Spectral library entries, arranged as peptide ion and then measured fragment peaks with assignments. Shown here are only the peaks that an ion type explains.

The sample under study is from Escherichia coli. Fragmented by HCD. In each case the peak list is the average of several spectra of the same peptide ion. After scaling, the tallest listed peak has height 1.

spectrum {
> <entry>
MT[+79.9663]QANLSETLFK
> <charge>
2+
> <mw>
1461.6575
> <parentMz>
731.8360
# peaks
(101.072, 0.14) imm(Q)
(120.081, 0.23) imm(F)
(129.103, 0.29) y1-H2O
(130.087, 0.17) y1-NH3
(147.113, 0.37) y1
(294.182, 0.40) y2
(299.172, 0.07) int ANL
(407.266, 0.15) y3
(508.314, 0.25) y4
(637.356, 0.15) y5
(724.389, 0.69) y6
(837.473, 0.32) y7
(934.491, 0.09) y8-NH3
(951.515, 0.52) y8
(1005.530, 0.09) y9-NH3
(1022.553, 1.00) y9
(1133.585, 0.09) y10-NH3
}
Confidence: 99%

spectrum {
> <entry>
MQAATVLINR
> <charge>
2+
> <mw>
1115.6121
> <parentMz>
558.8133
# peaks
(86.097, 0.73) imm(L/I)
(104.053, 0.92) imm(M)
(175.119, 0.28) y1
(201.124, 0.21) int TV
(243.080, 0.20) b2-NH3
(244.130, 0.55) int AAT
(260.107, 0.57) b2
(331.143, 0.26) b3
(402.246, 0.11) y3
(484.288, 0.12) y9-H2O 2+
(515.331, 0.23) y4
(614.399, 0.17) y5
(715.448, 0.34) y6
(786.484, 0.38) y7
(857.521, 1.00) y8
(968.550, 0.10) y9-NH3
}
Confidence: 99%